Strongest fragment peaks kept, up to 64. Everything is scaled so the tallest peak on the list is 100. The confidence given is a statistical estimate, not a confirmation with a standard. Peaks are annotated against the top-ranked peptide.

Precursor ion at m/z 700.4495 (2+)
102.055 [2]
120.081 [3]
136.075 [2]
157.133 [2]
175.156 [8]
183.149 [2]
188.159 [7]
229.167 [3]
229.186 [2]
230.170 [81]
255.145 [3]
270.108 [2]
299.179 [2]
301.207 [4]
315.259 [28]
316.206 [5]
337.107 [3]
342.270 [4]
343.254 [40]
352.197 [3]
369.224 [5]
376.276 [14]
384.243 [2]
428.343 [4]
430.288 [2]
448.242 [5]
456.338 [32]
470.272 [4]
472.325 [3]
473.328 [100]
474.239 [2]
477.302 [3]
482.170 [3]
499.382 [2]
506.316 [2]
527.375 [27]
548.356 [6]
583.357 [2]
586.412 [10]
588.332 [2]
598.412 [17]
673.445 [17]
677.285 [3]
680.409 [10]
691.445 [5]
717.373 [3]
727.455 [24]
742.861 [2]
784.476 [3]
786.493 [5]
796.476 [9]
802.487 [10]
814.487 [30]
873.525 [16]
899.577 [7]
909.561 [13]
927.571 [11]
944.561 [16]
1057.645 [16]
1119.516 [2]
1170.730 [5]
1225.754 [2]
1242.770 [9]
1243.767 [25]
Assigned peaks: 376.28 -> y(1)+, 473.33 -> y(2)+, 586.41 -> y(3)+, 673.45 -> y(4)+, 802.49 -> y(5)+, 873.53 -> y(6)+, 944.56 -> y(7)+, 1057.65 -> y(8)+, 343.25 -> b(1)+, 456.34 -> b(2)+, 527.38 -> b(3)+, 598.41 -> b(4)+, 727.46 -> b(5)+, 814.49 -> b(6)+, 927.57 -> b(7)+, 784.48 -> y(5)-H2O+, 796.48 -> b(6)-H2O+, 909.56 -> b(7)-H2O+, 315.26 -> a(1)+, 428.34 -> a(2)+, 499.38 -> a(3)+, 786.49 -> a(6)+, 899.58 -> a(7)+, 691.45 -> p-H2O++, 102.06 -> immonium E, 230.17 -> whole tag
What it could be: {"(+229.16)-ILAAESLPK(+229.16)": "confident, 99%"}
Chemical formula: C59[13C]8H116N12[15N]2O17
Theoretical neutral mass: 1398.8852 Da
Precursor error: -0.5 ppm
Matched intensity: 78%
Bonds covered: 8 of 8
Organism: Mus musculus
Observed mass: 1398.884 Da
Cleavage: one end was not made by the enzyme
Stretches of unproven order: none

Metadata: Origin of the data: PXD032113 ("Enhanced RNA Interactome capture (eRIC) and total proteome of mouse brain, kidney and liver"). Sample source (organism): Mus musculus. Sample details: strain: C57BL/6J; genotype: wild type. Digestion of the proteins employed trypsin. What were the spectra measured on? Orbitrap Fusion Lumos.